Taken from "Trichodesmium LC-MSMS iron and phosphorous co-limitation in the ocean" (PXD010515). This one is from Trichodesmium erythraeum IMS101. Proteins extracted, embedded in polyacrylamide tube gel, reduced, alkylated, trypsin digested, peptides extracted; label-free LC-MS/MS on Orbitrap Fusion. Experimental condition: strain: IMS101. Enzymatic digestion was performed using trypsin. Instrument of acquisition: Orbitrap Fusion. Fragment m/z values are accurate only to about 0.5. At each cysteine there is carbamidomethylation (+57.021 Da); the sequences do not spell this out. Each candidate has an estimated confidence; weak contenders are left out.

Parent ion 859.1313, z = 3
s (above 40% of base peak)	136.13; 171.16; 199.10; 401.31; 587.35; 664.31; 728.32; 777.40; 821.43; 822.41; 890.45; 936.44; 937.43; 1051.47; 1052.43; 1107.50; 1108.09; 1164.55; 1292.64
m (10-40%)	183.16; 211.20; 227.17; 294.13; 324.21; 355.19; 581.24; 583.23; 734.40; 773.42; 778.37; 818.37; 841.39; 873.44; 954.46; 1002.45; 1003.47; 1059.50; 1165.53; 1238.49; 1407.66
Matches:
1) VVYPLLQQNLDKLDDSFADILR [99%]
PTMs: none; Theoretical neutral mass: 2574.3694 Da; Mass error: +1.1 ppm; Share of listed intensity explained: 63%; Backbone bonds with an ion: 15 of 21; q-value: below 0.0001; Taxon: Trichodesmium erythraeum; Measured neutral mass: 2574.372 Da; Order taken from the database: L6-Q8, N9-L10, A18-D19, I20-R22
Labelled peaks:
401.31: y3
587.35: y5
294.13: y5^2+
734.40: y6
821.43: y7
936.44: y8
1051.47: y9
1164.55: y10
1292.64: y11
1407.66: y12
818.37: y14^2+
1002.45: y17^2+
1059.50: y18^2+
1107.50: y19^2+
1238.49: y21^2+
199.10: b2
171.16: a2
136.13: Y immonium
822.41: y7 isotope
937.43: y8 isotope
1052.43: y9 isotope
1165.53: y10 isotope